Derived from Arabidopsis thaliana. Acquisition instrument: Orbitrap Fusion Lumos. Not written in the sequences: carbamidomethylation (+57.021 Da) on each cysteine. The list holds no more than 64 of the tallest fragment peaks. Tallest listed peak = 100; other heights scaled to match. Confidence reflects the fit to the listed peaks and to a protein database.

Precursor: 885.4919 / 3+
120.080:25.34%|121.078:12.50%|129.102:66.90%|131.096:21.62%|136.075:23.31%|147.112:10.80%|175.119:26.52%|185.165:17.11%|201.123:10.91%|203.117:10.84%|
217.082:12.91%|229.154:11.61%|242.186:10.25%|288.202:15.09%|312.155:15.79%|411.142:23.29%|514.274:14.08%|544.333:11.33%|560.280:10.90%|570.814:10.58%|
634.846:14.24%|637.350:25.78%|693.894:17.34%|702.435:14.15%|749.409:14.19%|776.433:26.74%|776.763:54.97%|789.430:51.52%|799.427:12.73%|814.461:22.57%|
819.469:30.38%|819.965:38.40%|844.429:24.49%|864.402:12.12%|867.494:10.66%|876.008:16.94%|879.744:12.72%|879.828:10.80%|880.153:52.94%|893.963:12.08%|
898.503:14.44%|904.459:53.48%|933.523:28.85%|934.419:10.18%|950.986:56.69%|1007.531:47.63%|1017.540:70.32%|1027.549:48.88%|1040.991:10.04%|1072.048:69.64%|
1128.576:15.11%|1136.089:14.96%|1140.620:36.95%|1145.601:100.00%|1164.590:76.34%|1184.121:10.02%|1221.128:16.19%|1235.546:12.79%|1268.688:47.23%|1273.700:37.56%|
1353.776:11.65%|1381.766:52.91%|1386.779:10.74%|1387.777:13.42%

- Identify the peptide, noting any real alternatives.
  LVDSRDIVELQLKQLDCELVIR (prob. 99%)

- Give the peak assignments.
  1145.601 y(9) | 1017.540 y(8) | 776.763 y(19)^3 iso1 | 904.459 y(7) | 1381.766 b(12) | 789.430 y(6) | 1027.549 b(9) | 1268.688 b(11) | 819.965 b(14)^2 iso1 | 1273.700 y(10) | 1140.620 b(10) | 819.469 b(14)^2 | 933.523 b(16)^2 | 776.433 y(19)^3 | 175.119 y(1) | 637.350 y(10)^2 | 814.461 y(13)^2 | 693.894 y(11)^2 | 185.165 a(2) | 876.008 b(15)^2 | 1128.576 y(9)-NH3 | 288.202 y(2) | 898.503 b(8) | 634.846 b(11)^2 | 749.409 y(12)-NH3^2 | 514.274 b(9)^2 | 1387.777 y(11) iso1 | 799.427 b(7) | 1353.776 a(12) | 879.828 parent-NH3^3 | 1386.779 y(11) | 867.494 b(15)-NH3^2 | 570.814 b(10)^2 | 242.186 int. LK | 1184.121 b(20)^2